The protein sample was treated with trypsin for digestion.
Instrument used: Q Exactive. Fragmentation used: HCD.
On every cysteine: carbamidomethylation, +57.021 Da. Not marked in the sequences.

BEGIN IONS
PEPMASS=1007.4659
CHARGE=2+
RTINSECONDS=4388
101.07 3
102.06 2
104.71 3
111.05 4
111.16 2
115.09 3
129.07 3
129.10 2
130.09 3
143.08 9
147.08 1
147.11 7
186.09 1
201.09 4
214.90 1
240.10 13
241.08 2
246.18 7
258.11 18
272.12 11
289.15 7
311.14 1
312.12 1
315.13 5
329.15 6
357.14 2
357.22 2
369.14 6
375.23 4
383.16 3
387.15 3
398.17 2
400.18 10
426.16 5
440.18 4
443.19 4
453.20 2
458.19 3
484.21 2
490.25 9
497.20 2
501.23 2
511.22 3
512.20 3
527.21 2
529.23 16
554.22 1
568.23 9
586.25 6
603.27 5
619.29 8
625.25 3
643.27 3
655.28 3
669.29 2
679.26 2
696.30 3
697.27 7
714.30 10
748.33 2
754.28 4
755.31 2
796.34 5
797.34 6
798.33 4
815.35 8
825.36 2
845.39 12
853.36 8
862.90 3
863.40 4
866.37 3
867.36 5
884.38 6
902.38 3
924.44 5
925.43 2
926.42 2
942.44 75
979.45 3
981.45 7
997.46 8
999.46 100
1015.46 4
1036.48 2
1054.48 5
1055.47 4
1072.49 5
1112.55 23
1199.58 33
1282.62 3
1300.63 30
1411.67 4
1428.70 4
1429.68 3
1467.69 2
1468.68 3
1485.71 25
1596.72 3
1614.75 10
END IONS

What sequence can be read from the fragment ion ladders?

A neutral mass of 2012.917 Da follows from the precursor at m/z 1007.4659 with charge 2+.

Starting from water plus a proton (19.018), the y series reads from the C-terminus:
y1 147.11: +128.09 = K
y2 246.18: +99.07 = V
y3 375.23: +129.05 = E
y4 490.25: +115.02 = D
y5 619.29: +129.04 = E
y6 748.33: +129.04 = E
y7 845.39: +97.06 = P
y8 942.44: +97.05 = P
y9 999.46: +57.02 = G
y10 1112.55: +113.09 = L/I
y11 1199.58: +87.03 = S
y12 1300.63: +101.05 = T
y13 1428.70: +128.07 = Q
y14 1485.71: +57.01 = G
y15 1614.75: +129.04 = E
The last y ion falls 399.17 short of MH+, which corresponds to a stretch that the mass alone does not identify

The b ladder begins at 1.007 (a proton) and is read from the N-terminus:
b2 143.08: +142.07 = possibly A + A
b3 272.12: +129.04 = E
b4 400.18: +128.06 = Q
b5 529.23: +129.05 = E
b6 586.25: +57.02 = G
b7 714.30: +128.05 = Q
b8 815.35: +101.05 = T
b9 902.38: +87.03 = S
b10 1015.46: +113.08 = L/I
b11 1072.49: +57.03 = G

These singly charged ions give only part of the sequence: [142.07 Da]EQEGQTSLGPPEEDEVK. I and L are not distinguished.

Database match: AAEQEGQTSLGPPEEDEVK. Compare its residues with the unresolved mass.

The gap of 142.07 is AA, calculated 142.074.
The peptide's calculated mass is 2012.917 Da.

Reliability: confident
Peak assignments: [(101.07, "imm. Q"), (102.06, "imm. E"), (115.09, "a2"), (129.10, "y1-18"), (130.09, "y1-17"), (143.08, "b2"), (147.11, "y1"), (186.09, "int. GQ"), (201.09, "int. AE"), (240.10, "int. EQ-18"), (246.18, "y2"), (258.11, "int. EQ"), (272.12, "b3"), (311.14, "int. AEQ-18"), (315.13, "int. QEG"), (329.15, "int. AEQ"), (357.22, "y3-18"), (369.14, "int. EQE-18"), (375.23, "y3"), (383.16, "b4-17"), (387.15, "int. EQE"), (400.18, "b4"), (443.19, "int. QEGQ"), (453.20, "int. PPEE"), (458.19, "int. AEQE"), (490.25, "y4"), (501.23, "a5"), (511.22, "b5-18"), (512.20, "b5-17"), (529.23, "b5"), (568.23, "b6-18"), (586.25, "b6"), (619.29, "y5"), (696.30, "b7-18"), (697.27, "int. PPEEDE"), (714.30, "b7"), (748.33, "y6"), (797.34, "b8-18"), (798.33, "b8-17"), (815.35, "b8"), (845.39, "y7"), (862.90, "y16-18(2+)"), (863.40, "y16-17(2+)"), (884.38, "b9-18"), (902.38, "b9"), (924.44, "y8-18"), (942.44, "y8"), (981.45, "y9-18"), (997.46, "b10-18"), (999.46, "y9"), (1015.46, "b10"), (1054.48, "b11-18"), (1055.47, "b11-17"), (1072.49, "b11"), (1112.55, "y10"), (1199.58, "y11"), (1282.62, "y12-18"), (1300.63, "y12"), (1428.70, "y13"), (1467.69, "y14-18"), (1468.68, "y14-17"), (1485.71, "y14"), (1614.75, "y15")]